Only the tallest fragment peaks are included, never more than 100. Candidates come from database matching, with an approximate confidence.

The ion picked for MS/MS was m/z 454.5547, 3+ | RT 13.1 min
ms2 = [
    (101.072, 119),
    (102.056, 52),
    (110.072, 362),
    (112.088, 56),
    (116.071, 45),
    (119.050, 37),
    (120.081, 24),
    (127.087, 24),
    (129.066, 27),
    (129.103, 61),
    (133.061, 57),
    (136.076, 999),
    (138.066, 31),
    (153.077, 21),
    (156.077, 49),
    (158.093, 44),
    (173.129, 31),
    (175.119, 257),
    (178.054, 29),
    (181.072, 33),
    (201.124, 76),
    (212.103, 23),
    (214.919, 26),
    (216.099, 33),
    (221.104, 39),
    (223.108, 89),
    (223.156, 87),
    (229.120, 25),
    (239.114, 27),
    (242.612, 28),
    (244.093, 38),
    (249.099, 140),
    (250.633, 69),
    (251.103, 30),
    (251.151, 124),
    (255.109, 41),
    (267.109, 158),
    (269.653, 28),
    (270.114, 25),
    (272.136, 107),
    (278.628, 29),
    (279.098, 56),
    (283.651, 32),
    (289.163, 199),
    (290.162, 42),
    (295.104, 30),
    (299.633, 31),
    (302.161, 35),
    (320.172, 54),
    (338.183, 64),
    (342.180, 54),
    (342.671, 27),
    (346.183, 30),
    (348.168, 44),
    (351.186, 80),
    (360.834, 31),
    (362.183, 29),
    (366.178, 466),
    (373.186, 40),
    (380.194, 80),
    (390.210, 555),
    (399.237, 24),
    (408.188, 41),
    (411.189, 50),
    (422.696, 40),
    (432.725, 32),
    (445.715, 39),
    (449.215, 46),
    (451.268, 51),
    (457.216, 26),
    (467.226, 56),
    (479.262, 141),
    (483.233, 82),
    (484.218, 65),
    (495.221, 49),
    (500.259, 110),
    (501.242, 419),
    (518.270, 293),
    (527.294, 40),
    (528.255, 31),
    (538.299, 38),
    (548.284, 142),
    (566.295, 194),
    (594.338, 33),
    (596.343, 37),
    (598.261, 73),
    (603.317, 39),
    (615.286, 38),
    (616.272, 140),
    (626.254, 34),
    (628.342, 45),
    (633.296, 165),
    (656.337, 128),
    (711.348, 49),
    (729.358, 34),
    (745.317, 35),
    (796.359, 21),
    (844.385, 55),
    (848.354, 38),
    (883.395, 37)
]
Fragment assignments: 175.119 y1+ +R, 289.163 y2+ +N, 390.210 y3+ +T, 518.270 y4+ +Q, 633.296 y5+ +D, 796.359 y6+ +Y, 883.395 y7+ +S, 229.120 b2+ +VE, 366.178 b3+ +H, 479.262 b4+ +I, 566.295 b5+ +S, 283.651 b5++, 729.358 b6+ +Y, 844.385 b7+ +D, 422.696 b7++, 158.093 y1-NH3+, 272.136 y2-NH3+, 373.186 y3-NH3+, 500.259 y4-H2O+, 501.242 y4-NH3+, 250.633 y4-H2O++, 615.286 y5-H2O+, 616.272 y5-NH3+, 348.168 b3-H2O+, 548.284 b5-H2O+, 711.348 b6-H2O+, 201.124 a2+, 338.183 a3+, 451.268 a4+, 538.299 a5+, 216.099 internal TN, 223.108 internal SY-CO, 223.156 internal HI-CO, 239.114 internal EH-CO, 244.093 internal DQ, 249.099 internal EH-H2O, 251.103 internal SY, 251.151 internal HI, 267.109 internal EH, 279.098 internal YD, 362.183 internal EHI-H2O, 380.194 internal EHI, 467.226 internal EHIS, 101.072 immonium Q, 102.056 immonium E, 110.072 immonium H, 112.088 immonium R-NH3, 136.076 immonium Y
Possible peptides:
- VEHISYDQTNR, 99%
PTMs: none; Chemical formula: C57H88N18O21; Monoisotopic mass: 1360.6371 Da; Precursor mass error: +3.8 ppm; Explained intensity: 75%; Backbone bonds with an ion: 9 of 10; Protein match: Putative Iron(III) dicitrate transport protein FecA (NITINOP_1884, A0A0S4KUJ1); Residues: 486-496; Observed mass: 1360.642 Da; Residues the ladder does not order: V1-E2

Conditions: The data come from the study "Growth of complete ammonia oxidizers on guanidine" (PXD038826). The material is from Candidatus Nitrospira inopinata. The proteins underwent trypsin digestion. Fragmentation by HCD; spectra measured on Q Exactive HF.